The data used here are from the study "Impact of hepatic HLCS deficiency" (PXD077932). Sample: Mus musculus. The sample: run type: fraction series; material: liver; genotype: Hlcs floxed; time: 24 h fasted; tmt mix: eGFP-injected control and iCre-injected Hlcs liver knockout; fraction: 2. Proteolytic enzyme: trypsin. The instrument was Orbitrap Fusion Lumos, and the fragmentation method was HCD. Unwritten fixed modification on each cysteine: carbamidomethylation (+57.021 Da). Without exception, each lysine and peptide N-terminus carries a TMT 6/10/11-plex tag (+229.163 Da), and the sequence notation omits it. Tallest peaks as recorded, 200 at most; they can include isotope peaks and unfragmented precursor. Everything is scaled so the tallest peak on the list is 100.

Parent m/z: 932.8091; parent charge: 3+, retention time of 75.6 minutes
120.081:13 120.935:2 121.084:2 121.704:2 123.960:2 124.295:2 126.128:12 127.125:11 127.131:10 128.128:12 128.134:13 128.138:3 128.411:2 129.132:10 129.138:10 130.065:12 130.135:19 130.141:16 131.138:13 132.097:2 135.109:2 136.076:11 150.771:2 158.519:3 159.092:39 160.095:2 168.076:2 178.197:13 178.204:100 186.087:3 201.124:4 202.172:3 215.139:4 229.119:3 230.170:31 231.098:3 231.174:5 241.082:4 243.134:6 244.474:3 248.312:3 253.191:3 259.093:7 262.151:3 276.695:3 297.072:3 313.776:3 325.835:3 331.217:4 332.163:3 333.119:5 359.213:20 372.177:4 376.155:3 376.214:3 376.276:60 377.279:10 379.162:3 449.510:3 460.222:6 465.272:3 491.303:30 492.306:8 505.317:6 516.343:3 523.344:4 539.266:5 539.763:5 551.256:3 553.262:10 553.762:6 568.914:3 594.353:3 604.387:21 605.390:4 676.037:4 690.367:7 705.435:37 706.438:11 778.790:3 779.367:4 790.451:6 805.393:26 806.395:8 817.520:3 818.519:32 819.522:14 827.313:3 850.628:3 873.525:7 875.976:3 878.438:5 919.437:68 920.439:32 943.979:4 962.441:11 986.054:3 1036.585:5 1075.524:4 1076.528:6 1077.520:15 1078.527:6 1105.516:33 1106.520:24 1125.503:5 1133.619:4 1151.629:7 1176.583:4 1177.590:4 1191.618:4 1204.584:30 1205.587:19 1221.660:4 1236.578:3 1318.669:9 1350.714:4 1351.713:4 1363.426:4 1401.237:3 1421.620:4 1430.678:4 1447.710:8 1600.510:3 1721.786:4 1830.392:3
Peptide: EPSFDNWVIEEANW(diox)LTLDK
Confidence: 90%
Lower-ranked matches: nothing close
Modified residues: dioxidation on W14; Matched intensity: 68%; Bond coverage: 14 of 18; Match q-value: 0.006; Species: Mus musculus; Precursor neutral mass: 2795.405 Da
Assignments: 120.081 Imm-F, 121.084 Imm-F M+1, 126.128 tag reporter, 127.125 tag reporter, 127.131 tag reporter, 128.128 tag reporter, 128.134 tag reporter, 128.138 tag reporter, 129.132 tag reporter, 129.138 tag reporter, 130.135 tag reporter, 130.141 tag reporter, 131.138 tag reporter, 159.092 Imm-W, 160.095 Imm-W M+1, 186.087 int(AN), 201.124 int(LD-CO), 215.139 int(LT), 229.119 int(LD), 230.170 cleaved tag, 231.098 int(EE-CO), 231.174 cleaved tag M+1, 241.082 int(EE-H2O), 243.134 int(IE), 259.093 int(EE), 331.217 a1, 332.163 int(W(diox)L), 333.119 int(NW(diox)), 359.213 b1, 372.177 int(IEE), 376.276 y1, 377.279 y1 M+1, 491.303 y2, 492.306 y2 M+1, 604.387 y3, 605.390 y3 M+1, 690.367 b4, 705.435 y4, 706.438 y4 M+1, 805.393 b5, 806.395 b5 M+1, 818.519 y5, 819.522 y5 M+1, 919.437 b6, 920.439 b6 M+1, 1036.585 y6, 1077.520 a7, 1078.527 a7 M+1, 1105.516 b7, 1106.520 b7 M+1, 1176.583 a8, 1177.590 a8 M+1, 1204.584 b8, 1205.587 b8 M+1, 1221.660 y8, 1350.714 y9, 1351.713 y9 M+1